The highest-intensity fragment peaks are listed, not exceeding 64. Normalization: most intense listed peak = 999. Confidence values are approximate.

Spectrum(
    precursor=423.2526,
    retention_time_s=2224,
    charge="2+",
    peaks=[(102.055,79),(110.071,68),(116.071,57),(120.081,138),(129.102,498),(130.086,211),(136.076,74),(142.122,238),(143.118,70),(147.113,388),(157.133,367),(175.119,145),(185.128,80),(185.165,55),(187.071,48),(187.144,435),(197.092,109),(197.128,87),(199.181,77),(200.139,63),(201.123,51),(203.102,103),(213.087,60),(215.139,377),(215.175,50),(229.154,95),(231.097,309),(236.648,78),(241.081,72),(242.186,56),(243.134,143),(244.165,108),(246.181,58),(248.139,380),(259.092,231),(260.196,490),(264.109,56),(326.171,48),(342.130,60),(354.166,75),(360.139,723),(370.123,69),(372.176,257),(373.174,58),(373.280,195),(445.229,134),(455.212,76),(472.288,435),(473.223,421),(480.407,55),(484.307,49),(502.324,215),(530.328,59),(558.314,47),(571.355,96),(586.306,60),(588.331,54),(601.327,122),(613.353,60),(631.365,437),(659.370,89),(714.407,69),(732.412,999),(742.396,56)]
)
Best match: ITEEIIK, very high
Modified residues: none
Elemental formula: C38H68N8O13
Calculated monoisotopic mass: 844.4906 Da
Precursor error: +0.1 ppm
Backbone bonds with an ion: 6 of 6
Observed mass: 844.491 Da
Peak annotations:
102.055  immonium E
129.102  y1-H2O
130.086  y1-NH3
147.113  y1
187.144  a2
197.128  b2-H2O
203.102  internal-TE-CO
213.087  internal-TE-H2O
215.139  b2
231.097  internal-TE
241.081  internal-EE-H2O
242.186  y2-H2O
243.134  internal-EI
259.092  internal-EE
260.196  y2
326.171  b3-H2O
342.130  internal-TEE-H2O
354.166  internal-EEI-H2O
360.139  internal-TEE
372.176  internal-EEI
373.280  y3
445.229  a4
455.212  b4-H2O
473.223  b4
484.307  y4-H2O
502.324  y4
558.314  a5
586.306  b5
613.353  y5-H2O
631.365  y5
714.407  y6-H2O
732.412  y6

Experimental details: Source species: Drosophila melanogaster. The proteins were cleaved with trypsin. Instrument and fragmentation method: Q Exactive, HCD.